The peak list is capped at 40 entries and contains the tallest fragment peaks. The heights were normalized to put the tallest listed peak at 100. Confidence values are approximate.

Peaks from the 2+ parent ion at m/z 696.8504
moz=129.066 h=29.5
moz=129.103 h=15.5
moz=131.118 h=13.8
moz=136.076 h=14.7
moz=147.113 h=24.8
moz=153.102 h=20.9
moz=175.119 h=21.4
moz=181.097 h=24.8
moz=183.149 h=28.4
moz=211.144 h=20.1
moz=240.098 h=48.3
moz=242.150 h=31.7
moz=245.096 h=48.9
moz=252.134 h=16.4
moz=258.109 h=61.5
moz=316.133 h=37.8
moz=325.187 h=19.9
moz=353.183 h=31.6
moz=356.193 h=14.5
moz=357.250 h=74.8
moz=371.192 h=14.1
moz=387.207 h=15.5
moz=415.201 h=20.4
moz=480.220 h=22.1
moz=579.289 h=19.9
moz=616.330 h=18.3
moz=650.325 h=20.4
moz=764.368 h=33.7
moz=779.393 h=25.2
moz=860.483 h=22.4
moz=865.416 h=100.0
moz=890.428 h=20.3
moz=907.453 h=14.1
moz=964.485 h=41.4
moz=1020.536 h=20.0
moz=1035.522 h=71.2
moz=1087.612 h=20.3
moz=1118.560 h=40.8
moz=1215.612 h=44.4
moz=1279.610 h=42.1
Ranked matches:
1) IPM[Oxidation]AVTNAVSW[Dioxidation]R - very likely, 90%
Mods: oxidation on M3 and dioxidation on W11; Calculated monoisotopic mass: 1391.6867 Da; Intensity explained: 46%; Backbone bonds with an ion: 10 of 11; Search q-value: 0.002; Order taken from the database: S10-W11
Interpreted peaks:
- 175.119: y1+
- 480.220: y3+
- 579.289: y4+
- 650.325: y5+
- 764.368: y6+
- 865.416: y7+
- 964.485: y8+
- 1035.522: y9+
- 1279.610: y11+
- 211.144: b2+
- 1118.560: y10-CH4SO+
- 1215.612: y11-CH4SO+
- 183.149: a2+
- 316.133: int. PM[Oxidation]A
- 415.201: int. PM[Oxidation]AV

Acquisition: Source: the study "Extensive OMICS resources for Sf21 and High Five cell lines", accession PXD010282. The study covers Spodoptera frugiperda and Trichoplusia ni. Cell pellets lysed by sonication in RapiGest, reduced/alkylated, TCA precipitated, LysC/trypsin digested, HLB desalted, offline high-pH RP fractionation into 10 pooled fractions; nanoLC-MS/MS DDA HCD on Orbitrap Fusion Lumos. Recorded for this sample: strain: Sf21; material: cells; extract: tryptic peptides, high pH reversed-phase prefractionated; method: MaxQuant Andromeda peak list, HCD FTMS. The proteins underwent trypsin digestion. Charge deconvolution was applied to those fragments whose charge was readable.